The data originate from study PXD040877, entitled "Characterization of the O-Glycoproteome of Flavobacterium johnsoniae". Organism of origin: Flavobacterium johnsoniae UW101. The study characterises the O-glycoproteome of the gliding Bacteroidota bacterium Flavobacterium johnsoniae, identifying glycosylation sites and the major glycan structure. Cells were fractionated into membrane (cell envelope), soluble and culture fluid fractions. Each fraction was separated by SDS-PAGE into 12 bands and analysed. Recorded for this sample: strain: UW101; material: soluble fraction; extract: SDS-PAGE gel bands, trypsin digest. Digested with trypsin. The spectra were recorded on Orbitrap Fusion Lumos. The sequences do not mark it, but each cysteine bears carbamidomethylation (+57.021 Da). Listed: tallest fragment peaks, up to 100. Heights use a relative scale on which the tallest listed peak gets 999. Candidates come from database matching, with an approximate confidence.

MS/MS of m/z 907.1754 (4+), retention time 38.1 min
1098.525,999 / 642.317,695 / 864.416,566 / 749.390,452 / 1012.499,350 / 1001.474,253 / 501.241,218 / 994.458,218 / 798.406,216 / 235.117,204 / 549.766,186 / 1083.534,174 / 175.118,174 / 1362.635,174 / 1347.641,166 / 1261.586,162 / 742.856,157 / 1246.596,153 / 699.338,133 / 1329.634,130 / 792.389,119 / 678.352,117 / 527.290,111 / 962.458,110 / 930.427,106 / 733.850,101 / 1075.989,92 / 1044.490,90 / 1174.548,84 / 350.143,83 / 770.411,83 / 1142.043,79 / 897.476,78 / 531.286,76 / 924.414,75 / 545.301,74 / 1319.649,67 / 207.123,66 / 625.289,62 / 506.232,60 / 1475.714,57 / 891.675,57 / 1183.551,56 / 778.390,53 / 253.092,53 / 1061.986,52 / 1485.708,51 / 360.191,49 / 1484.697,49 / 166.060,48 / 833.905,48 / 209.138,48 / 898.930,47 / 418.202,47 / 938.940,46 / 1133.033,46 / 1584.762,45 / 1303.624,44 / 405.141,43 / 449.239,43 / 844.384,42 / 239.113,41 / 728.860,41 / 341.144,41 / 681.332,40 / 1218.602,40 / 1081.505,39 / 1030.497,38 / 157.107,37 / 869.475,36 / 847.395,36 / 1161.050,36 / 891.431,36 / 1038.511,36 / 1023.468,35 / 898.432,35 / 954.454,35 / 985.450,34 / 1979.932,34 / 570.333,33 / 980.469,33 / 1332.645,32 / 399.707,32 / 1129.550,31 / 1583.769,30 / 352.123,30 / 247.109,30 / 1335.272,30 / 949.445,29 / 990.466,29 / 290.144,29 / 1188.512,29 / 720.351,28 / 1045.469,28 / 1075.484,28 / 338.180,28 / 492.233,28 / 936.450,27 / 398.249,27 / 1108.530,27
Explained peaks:
175.12: y1 +R
290.14: y2 +D
418.20: y3 +Q
531.29: y4 +L
678.35: y5 +F
749.39: y6 +A
864.42: y7 +D
1001.47: y8 +H
501.24: y8++
1098.53: y9 +P
549.77: y9++
1261.59: y10 +Y
1362.64: y11 +T
1475.71: y12 +L
398.25: b3 +RQI
527.29: b4 +E
642.32: b5 +N[+0.9840]
699.34: b6 +G
798.41: b7 +V
399.71: b7++
897.48: b8 +V
449.24: b8++
1012.50: b9 +D
1083.53: b10 +A
1246.60: b11 +Y
1347.64: b12 +T
1484.70: b13 +H
742.86: b13++
1583.77: b14 +V
792.39: b14++
930.43: b16++ +M[+15.9949]E
994.46: b17++ +Q
1075.99: b18++ +Y
157.11: y1-H2O
847.40: y7-NH3
492.23: y8-H2O++
1081.51: y9-NH3
625.29: b5-NH3
681.33: b6-H2O
1329.63: b12-H2O
733.85: b13-H2O++
985.45: b17-H2O++
1174.55: b20-NH3++
770.41: a7
869.48: a8
1218.60: a11
1319.65: a12
207.12: int PH-CO
235.12: int PH
239.11: int TH
247.11: int VM[+15.9949]
253.09: int HD
338.18: int THV
350.14: int PHD
405.14: int M[+15.9949]EQ
1485.71: b13 isotope
1584.76: b14 isotope
Possible sequences:
- RQIEN[+0.9840]GVVDAYTHVM[+15.9949]EQYLTYPHDAFLQDR	0.99
Modifications: deamidation on N5 and oxidation on M15 | Theoretical neutral mass: 3624.6943 Da | Precursor error: -6.0 ppm | Explained intensity: 81% | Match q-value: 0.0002 | From protein: Iron-containing alcohol dehydrogenase (Fjoh_0760, A5FLW9) | Location: 184-213 | Taxon: Flavobacterium johnsoniae | Measured neutral mass: 3624.672 Da | Stretches of unproven order: R1-I3, M15-E16